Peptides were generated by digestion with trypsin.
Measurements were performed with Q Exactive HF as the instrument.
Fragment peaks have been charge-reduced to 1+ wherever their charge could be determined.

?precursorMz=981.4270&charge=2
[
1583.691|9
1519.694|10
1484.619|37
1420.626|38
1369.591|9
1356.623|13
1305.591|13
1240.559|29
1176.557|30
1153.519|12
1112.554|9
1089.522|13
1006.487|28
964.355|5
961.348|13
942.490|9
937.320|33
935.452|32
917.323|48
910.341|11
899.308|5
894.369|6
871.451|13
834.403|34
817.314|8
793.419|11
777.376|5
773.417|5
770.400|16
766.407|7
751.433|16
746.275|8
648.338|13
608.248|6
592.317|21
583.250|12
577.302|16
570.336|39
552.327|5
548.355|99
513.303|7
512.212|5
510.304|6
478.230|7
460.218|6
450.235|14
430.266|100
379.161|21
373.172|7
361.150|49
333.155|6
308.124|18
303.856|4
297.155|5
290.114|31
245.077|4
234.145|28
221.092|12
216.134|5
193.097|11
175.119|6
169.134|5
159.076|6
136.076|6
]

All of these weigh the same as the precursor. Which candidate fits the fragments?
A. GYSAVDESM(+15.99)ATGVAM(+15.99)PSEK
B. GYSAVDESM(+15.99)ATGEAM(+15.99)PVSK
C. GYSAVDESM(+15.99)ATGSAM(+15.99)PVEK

B, sequence GYSAVDESM(+15.99)ATGEAM(+15.99)PVSK.

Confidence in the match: very high, 99%
Peaks accounted for: Y immonium (136.076), int SA (159.076), a2 (193.097), y2-H2O (216.134), b2 (221.092), y2 (234.145), int DE (245.077), b3-H2O (290.114), b3 (308.124), b4-H2O (361.150), int SAVD (373.172), b4 (379.161), y4 (430.266), a5 (450.235), b5-H2O (460.218), b5 (478.230), y5-CH4SO (513.303), y5 (577.302), y6 (648.338), y8-CH4SO (770.400), y7 (777.376), y8 (834.403), y9-CH4SO (871.451), y9 (935.452), y10-CH4SO (942.490), y10 (1006.487), y11-CH4SO (1089.522), y11 (1153.519), y12-CH4SO (1176.557), y12 (1240.559), y13-CH4SO (1305.591), y13 (1369.591), y14-CH4SO (1420.626), y14 (1484.619), y15-CH4SO (1519.694), y15 (1583.691)